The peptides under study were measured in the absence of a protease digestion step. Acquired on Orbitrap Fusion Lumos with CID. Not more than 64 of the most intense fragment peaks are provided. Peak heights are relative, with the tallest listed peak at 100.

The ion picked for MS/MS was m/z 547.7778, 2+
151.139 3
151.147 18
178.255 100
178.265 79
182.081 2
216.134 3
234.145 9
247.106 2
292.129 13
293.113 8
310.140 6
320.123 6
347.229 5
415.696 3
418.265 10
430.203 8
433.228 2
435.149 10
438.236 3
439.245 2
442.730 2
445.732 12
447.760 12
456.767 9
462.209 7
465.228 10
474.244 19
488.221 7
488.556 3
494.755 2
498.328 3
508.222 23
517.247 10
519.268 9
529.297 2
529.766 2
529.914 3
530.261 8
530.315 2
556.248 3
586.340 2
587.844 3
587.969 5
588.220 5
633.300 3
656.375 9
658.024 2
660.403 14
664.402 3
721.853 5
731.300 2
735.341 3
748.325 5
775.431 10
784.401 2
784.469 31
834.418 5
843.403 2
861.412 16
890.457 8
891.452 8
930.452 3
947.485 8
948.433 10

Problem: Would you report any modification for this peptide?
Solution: No, there is none to report.

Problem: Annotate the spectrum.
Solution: y2+ +SK (234.145), y3+ +L (347.229), y4+ +A (418.265), y6+ +NK (660.403), y7+ +D (775.431), y8+ +D (890.457), y8++ (445.732), y9+ +G (947.485), y9++ (474.244), b3+ +FGD (320.123), b4+ +D (435.149), b7+ +NKA (748.325), b8+ +L (861.412), b9+ +S (948.433), y2-H2O+ (216.134), y9-NH3+ (930.452), b7-NH3+ (731.300), b8-H2O+ (843.403), a3+ (292.129), y8+ M+1 (891.452)

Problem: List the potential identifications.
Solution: FGDDNKALSK - confident, 99%

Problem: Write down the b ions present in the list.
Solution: b3, b4, b7, b8 and b9.

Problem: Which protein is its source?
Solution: Receptor-type tyrosine-protein phosphatase zeta (PTPRZ1, P23471), residues 1034 to 1043.